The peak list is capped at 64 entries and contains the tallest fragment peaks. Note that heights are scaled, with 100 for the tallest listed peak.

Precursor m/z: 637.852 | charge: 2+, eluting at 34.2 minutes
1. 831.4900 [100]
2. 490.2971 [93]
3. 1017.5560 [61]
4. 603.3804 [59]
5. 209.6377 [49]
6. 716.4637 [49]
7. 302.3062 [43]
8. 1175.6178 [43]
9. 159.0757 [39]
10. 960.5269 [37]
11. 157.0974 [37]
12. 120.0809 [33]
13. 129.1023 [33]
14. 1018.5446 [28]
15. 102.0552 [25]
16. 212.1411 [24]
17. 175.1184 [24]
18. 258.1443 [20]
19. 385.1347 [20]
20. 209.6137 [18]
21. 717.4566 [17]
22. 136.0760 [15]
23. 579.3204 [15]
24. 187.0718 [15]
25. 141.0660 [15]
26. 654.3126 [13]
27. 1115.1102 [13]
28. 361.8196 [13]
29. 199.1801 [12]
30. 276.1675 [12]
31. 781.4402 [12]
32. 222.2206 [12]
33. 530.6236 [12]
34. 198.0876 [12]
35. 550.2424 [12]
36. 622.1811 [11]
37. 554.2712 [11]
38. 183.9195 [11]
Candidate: VGTGEDLITLTR
Assignment confidence: 99%
Not ruled out: none
Mods: none
Chemical formula: C54H95N15O20
Explained intensity: 63%
Cleavages seen: 10 of 11
Precursor neutral mass: 1273.689 Da
What each peak is: 102.06 = Imm-E | 129.10 = a2 | 141.07 = int GT-H2O | 157.10 = b2 | 159.08 = int GT | 175.12 = y1 | 187.07 = int GE | 258.14 = b3 | 276.17 = y2 | 490.30 = y4 | 603.38 = y5 | 654.31 = b7-H2O | 716.46 = y6 | 831.49 = y7 | 960.53 = y8 | 1017.56 = y9 | 1175.62 = y11

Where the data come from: Species listed for the study: Hordeum vulgare and Rhizopus arrhizus. Experimental condition: treatment: solid-state fermentation with Rhizopus oryzae; material: brewer's spent grain. For digestion, trypsin was used. Fragment spectra were generated by HCD and measured on Q Exactive HF.